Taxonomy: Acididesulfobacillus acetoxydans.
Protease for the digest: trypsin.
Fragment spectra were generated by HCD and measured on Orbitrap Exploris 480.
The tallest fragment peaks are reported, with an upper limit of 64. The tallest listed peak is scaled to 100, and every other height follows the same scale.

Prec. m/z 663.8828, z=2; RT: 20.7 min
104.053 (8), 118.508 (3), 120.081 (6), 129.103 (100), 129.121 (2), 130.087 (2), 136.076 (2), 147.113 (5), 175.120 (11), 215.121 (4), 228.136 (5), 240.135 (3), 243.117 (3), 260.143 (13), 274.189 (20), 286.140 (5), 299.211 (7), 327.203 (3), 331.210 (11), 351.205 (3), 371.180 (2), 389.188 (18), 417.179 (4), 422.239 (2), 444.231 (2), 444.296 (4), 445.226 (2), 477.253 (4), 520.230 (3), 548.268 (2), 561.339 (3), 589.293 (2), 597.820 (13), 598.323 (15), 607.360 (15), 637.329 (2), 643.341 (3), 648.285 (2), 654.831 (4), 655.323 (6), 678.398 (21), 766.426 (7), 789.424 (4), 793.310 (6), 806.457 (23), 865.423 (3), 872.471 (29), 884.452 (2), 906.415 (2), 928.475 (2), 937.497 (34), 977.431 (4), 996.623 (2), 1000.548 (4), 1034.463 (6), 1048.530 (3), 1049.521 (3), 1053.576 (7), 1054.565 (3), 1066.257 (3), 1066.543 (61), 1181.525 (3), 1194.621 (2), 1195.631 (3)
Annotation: 175.120 y1, 228.136 b3, 274.189 y2, 299.211 a4, 327.203 b4, 872.471 y7, 1000.548 y8, 1053.576 b10
Peptide: IGGVKPTWVDVR
Assignment confidence: 90%
Modifications: none; Theoretical neutral mass: 1325.7456 Da; Precursor error: +4.1 ppm; Bond coverage: 5 of 11; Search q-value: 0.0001; From protein: RNA polymerase sigma factor 54 interaction domain protein (DEACI_1252, A0A8S0W7C9); Position in protein: 419-430; Precursor neutral mass: 1325.751 Da; Order not fixed by the main ion series: I1-G3, P6-D10
Likely also present: MKEMQAYIGVR (2+), giving 260.143 b2, 331.210 y3, 389.188 b3, 444.296 y4, 520.230 b4, 607.360 y5, 648.285 b5, 678.398 y6, 806.457 y7, 937.497 y8, 1066.543 y9